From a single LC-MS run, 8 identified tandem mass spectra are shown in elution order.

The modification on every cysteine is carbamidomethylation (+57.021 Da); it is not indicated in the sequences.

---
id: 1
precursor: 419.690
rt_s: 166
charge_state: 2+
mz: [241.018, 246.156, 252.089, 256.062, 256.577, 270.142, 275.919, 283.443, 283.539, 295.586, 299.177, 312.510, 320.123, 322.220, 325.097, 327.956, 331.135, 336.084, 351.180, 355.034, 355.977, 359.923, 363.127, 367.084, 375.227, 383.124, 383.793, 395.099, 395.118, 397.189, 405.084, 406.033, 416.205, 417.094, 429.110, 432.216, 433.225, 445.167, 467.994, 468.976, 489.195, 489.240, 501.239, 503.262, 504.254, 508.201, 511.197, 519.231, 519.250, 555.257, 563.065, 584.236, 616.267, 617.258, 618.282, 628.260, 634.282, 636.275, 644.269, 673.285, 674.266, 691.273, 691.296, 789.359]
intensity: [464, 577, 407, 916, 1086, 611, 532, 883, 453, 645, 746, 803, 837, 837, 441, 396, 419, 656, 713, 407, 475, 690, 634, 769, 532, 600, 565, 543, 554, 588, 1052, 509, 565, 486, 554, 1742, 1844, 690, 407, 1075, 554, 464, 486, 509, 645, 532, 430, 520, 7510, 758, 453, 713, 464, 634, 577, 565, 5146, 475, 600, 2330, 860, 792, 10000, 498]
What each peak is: y2 (246.156); b3 (320.123); y4 (432.216); y5-H2O (501.239); y5 (519.250); y6-H2O (616.267); y6-NH3 (617.258); y6 (634.282); y7-H2O (673.285); y7-NH3 (674.266); y7 (691.296)
Top candidate: FGDSGEAR - 0.99
Formula: C34H51N11O14; Residues whose order the peaks leave open: G5-E6, A7-R8

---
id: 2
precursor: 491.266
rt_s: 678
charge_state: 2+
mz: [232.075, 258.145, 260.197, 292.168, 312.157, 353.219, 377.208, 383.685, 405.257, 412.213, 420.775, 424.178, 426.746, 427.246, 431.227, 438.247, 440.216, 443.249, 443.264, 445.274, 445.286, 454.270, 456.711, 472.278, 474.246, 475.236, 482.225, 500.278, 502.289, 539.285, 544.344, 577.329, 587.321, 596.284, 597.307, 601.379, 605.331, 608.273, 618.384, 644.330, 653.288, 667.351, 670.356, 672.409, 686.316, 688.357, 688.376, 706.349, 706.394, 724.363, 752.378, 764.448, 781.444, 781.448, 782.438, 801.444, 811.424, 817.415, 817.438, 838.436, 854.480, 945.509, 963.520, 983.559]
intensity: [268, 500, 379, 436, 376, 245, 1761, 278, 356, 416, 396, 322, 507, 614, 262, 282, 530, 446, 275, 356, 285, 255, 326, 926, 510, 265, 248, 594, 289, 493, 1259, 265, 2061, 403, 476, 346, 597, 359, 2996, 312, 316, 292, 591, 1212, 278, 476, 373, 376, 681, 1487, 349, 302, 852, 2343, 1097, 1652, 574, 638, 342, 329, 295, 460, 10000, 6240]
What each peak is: y2-H2O (258.145); y3 (377.208); y7++ (426.746); y4-H2O (472.278); b5-H2O (587.321); b5 (605.331); y5 (618.384); y6 (781.444); b7-H2O (817.415)
Top candidate: EAYKITEK - 0.98
Formula: C44H72N10O15; Residues whose order the peaks leave open: K4-I5, T6-K8

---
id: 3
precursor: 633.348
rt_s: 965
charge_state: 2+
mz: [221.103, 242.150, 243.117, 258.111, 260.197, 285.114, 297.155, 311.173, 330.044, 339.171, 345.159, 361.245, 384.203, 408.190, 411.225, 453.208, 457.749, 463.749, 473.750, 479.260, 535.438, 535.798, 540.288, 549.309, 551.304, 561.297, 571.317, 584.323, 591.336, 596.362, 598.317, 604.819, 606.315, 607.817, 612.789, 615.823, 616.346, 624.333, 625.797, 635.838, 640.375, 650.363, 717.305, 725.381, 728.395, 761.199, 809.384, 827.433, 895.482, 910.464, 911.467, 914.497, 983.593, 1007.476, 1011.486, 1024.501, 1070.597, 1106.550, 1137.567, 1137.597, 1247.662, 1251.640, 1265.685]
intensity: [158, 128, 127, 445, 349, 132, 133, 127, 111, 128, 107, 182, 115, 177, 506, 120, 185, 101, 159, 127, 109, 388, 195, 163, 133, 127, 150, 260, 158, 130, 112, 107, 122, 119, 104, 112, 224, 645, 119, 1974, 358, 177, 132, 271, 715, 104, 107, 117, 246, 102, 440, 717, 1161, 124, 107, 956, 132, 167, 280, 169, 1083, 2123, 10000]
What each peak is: y3 (411.225); p-H2O++ (624.333); b6 (640.375); y6 (725.381); y8 (910.464); y9-NH3 (1007.476); y9 (1024.501); y10 (1137.597); p (1265.685)
Top candidate: KLNANVSQYTK - 0.90
Formula: C55H92N16O18; Residues whose order the peaks leave open: A4-N5, S7-Q8, Y9-K11

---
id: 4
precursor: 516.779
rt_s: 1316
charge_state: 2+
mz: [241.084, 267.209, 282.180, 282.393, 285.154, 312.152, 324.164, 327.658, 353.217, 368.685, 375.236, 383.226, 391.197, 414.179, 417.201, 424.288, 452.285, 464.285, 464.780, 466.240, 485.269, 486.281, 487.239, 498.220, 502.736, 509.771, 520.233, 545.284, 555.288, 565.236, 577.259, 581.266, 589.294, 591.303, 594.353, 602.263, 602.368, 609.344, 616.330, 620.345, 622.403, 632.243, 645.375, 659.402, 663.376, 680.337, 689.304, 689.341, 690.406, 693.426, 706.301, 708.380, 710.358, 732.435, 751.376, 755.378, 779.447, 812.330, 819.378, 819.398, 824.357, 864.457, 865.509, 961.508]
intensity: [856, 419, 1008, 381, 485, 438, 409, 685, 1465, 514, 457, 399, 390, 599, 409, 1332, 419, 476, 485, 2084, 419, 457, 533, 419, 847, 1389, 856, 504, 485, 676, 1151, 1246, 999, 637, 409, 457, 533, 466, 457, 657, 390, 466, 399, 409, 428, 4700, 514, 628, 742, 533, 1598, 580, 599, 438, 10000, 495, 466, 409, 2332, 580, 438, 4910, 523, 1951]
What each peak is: b3 (282.180); b4 (353.217); a5 (424.288); b5 (452.285); y3 (466.240); y4 (581.266); y5 (680.337); y6 (751.376); y7 (864.457); y8 (961.508)
Top candidate: APLAVDYQR - 0.99
Formula: C46H73N13O14; Residues whose order the peaks leave open: Y7-R9

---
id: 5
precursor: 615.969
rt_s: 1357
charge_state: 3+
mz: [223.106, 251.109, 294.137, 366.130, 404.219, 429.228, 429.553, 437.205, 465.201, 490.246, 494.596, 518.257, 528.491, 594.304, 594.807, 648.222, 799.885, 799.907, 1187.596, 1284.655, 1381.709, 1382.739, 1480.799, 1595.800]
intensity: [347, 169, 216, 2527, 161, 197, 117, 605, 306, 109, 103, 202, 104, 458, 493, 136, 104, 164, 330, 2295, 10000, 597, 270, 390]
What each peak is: a2 (223.106); b3 (366.130); y4 (404.219); a4 (437.205); b4 (465.201); y12++ (594.304); y12++ iso1 (594.807); y12 (1187.596); y13 (1284.655); y14 (1381.709); y16 (1595.800)
Top candidate: SYDVPPPGGESLKDTGAR - 0.90
Formula: C79H124N22O29; Residues whose order the peaks leave open: S1-Y2, P7-D14, T15-R18

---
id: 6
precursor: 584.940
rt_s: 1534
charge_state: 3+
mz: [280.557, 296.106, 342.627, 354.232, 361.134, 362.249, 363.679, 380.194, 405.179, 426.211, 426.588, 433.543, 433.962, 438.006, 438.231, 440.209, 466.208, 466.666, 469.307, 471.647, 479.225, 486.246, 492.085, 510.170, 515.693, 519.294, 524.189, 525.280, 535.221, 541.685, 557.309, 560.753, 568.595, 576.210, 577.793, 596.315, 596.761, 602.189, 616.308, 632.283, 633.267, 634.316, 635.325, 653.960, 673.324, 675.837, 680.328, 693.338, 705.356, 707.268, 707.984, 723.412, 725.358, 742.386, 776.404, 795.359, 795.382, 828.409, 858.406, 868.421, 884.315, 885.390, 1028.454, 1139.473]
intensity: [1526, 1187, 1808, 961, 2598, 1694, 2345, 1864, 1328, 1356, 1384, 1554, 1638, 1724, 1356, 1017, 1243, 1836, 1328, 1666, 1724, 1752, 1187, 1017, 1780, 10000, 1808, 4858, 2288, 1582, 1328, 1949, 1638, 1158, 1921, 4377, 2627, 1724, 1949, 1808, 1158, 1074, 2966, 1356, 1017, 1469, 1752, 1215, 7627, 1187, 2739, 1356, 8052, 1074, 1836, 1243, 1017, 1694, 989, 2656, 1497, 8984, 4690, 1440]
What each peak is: b4 (426.211); y5 (519.294); b5 (525.280); b6 (596.315); y6-H2O (616.308); y6 (634.316); y7 (705.356); b7 (725.358); y8 (868.421); b8 (885.390); y9 (1028.454)
Top candidate: RPGDVAECYADPGFAK - 0.99
Formula: C76H113N21O25S; Residues whose order the peaks leave open: R1-D4, P12-K16

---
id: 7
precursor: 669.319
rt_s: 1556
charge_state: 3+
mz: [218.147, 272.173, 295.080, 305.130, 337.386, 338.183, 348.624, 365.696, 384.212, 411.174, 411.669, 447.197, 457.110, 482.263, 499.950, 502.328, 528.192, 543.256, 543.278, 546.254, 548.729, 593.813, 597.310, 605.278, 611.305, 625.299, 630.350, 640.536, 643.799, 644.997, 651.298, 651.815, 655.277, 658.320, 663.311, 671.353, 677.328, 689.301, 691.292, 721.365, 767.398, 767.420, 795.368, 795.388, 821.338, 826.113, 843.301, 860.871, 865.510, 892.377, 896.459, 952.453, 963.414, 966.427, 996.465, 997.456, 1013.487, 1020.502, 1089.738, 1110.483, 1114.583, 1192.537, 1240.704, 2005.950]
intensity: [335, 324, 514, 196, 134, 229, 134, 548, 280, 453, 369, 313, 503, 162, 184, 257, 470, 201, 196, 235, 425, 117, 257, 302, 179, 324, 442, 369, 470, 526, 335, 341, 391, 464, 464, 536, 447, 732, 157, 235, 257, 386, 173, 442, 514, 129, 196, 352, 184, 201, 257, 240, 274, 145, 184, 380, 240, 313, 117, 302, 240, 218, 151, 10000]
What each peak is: y6++ (384.212); b7++ (411.174); b5 (543.256); y5 (630.350); p-H2O+++ (663.311); b6-NH3 (689.301); y6 (767.420); b7 (821.338); b8 (892.377); y7 (896.459); b9 (963.414); b10 (1110.483); y9 (1114.583)
Top candidate: ARGEEYDAAFEHENVIR - 0.90
Formula: C86H128N26O30; Residues whose order the peaks leave open: A1-E5, Y6-D7, E13-R17

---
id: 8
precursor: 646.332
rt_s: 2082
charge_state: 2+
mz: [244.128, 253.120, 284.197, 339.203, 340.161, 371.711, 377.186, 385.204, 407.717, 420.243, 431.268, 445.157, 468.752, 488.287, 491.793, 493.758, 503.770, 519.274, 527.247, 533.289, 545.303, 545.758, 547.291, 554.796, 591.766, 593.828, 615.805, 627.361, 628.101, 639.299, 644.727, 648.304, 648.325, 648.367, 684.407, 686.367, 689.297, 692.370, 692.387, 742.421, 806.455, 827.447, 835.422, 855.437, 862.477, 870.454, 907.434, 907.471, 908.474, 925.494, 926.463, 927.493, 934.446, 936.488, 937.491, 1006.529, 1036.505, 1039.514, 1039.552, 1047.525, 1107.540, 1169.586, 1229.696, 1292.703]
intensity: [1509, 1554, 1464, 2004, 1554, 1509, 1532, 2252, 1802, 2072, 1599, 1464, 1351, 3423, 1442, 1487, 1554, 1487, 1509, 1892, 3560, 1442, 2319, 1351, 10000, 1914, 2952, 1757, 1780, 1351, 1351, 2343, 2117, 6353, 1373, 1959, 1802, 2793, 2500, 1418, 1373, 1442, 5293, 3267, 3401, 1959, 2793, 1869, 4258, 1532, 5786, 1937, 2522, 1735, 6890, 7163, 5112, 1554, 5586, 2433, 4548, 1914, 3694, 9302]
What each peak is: y2 (253.120); b4 (385.204); y11-NH3++ (545.758); b12-H2O++ (554.796); y9 (907.471); b10-H2O (908.474); b10 (926.463); y10 (1036.505); b11 (1039.552); y11 (1107.540)
Top candidate: ALAEAAREGGLSF - 0.90
Formula: C56H90N16O19; Residues whose order the peaks leave open: A1-L2, A5-G10, S12-F13

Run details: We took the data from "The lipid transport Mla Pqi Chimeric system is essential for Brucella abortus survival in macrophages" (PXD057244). Sample origin: Brucella abortus. The study characterises Mpc, a lipid transport complex with homology to the Mla and Pqi systems, in Brucella abortus, looking at its roles in envelope stress tolerance, macrophage survival and outer membrane vesicle lipid composition. This proteomics dataset is a Strep-tag pull-down of MpcA from a strain carrying chromosomal MpcA-StrepTag, used to identify its interaction partners. Experimental condition: material: cell lysate; extract: Strep-tag affinity pull-down of MpcA (MagStrep XT beads). Cleavage enzyme: trypsin. Note that the instrument was timsTOF Pro.